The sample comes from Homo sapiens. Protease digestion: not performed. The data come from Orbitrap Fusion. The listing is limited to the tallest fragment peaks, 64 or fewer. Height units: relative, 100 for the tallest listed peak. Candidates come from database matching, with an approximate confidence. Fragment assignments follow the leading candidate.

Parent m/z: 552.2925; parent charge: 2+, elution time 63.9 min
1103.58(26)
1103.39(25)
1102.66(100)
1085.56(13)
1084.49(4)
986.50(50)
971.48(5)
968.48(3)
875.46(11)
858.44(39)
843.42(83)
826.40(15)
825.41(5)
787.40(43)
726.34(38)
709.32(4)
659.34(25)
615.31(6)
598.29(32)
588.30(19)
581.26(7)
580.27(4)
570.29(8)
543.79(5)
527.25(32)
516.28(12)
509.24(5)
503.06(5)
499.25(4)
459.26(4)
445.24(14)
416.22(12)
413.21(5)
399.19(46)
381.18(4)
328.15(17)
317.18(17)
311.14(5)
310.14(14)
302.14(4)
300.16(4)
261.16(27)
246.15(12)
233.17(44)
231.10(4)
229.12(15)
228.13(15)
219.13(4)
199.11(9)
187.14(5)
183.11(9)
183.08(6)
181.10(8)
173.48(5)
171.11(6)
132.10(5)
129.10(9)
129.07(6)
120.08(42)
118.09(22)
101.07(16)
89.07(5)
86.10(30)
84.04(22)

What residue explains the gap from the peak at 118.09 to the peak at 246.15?
The spacing comes out at 128.06. That corresponds to glutamine (Q), residue mass 128.06.

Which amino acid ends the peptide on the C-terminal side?
Valine (V).

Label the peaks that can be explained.
84.04 → imm. E-18
86.10 → imm. L/I
101.07 → imm. Q
118.09 → y1
120.08 → imm. F
171.11 → int PT-28
181.10 → int PT-18
199.11 → int PT
228.13 → y2-18
229.12 → y2-17
231.10 → int TE
233.17 → a2
246.15 → y2
261.16 → b2
300.16 → y3-17
302.14 → int TEA
310.14 → int PTE-18
317.18 → y3
328.15 → int PTE
399.19 → int PTEA
445.24 → y4
459.26 → b4
499.25 → y5-17
516.28 → y5
527.25 → int PTEAQ
570.29 → b5-18
588.30 → b5
598.29 → int PTEAQA
659.34 → b6
787.40 → b7
825.41 → y8-18
826.40 → y8-17
843.42 → y8
858.44 → b8
968.48 → b9-18
986.50 → b9
1103.58 → precursor

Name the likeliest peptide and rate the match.
FLPTEAQAQV (prob. 99%)

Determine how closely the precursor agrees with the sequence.
Calculated m/z: 552.2902; error: +4.1 ppm.

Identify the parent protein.
CREB-regulated transcription coactivator 3 (CRTC3, Q6UUV7), residues 433 to 442.

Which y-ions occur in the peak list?
y1, y2, y3, y4, y5 and y8.